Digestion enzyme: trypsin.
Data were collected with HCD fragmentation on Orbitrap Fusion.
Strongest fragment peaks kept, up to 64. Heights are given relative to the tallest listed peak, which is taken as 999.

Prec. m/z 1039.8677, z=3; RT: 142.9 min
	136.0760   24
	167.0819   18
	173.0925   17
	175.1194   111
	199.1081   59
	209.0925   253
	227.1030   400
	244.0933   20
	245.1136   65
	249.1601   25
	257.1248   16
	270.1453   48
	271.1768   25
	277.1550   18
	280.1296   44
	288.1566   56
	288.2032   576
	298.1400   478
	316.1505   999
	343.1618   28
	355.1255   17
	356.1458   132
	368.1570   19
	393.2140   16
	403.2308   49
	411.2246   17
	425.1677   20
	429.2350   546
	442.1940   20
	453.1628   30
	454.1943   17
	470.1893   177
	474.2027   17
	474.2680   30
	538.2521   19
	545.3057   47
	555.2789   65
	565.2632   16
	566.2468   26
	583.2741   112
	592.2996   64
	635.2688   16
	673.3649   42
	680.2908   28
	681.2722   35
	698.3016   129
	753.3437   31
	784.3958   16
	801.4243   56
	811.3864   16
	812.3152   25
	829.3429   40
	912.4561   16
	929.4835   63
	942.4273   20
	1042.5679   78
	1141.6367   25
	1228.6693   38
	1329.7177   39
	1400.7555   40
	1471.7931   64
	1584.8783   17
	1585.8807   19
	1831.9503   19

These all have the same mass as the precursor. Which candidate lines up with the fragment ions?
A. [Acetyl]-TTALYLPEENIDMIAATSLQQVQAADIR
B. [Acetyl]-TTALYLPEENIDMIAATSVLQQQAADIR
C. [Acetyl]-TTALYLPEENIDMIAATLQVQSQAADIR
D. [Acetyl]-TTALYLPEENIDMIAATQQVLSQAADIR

The answer is [Acetyl]-TTALYLPEENIDMIAATSVLQQQAADIR, option B.

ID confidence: 0.99
Explained peaks: 136.0760 = imm Y, 173.0925 = int TA, 175.1194 = y1, 227.1030 = b2-H2O, 244.0933 = int EN, 245.1136 = b2, 249.1601 = int LY-CO, 257.1248 = int QQ, 271.1768 = y2-NH3, 277.1550 = int LY, 288.1566 = a3, 288.2032 = y2, 298.1400 = b3-H2O, 316.1505 = b3, 343.1618 = int NID, 356.1458 = int PEE, 403.2308 = y3, 411.2246 = b4-H2O, 429.2350 = b4, 470.1893 = int PEEN, 474.2027 = int NIDM, 474.2680 = y4, 545.3057 = y5, 583.2741 = int PEENI, 592.2996 = b5, 673.3649 = y6, 698.3016 = int PEENID, 784.3958 = y7-NH3, 801.4243 = y7, 912.4561 = y8-NH3, 929.4835 = y8, 1042.5679 = y9, 1141.6367 = y10, 1228.6693 = y11, 1329.7177 = y12, 1400.7555 = y13, 1471.7931 = y14, 1584.8783 = y15, 1585.8807 = y15 M+1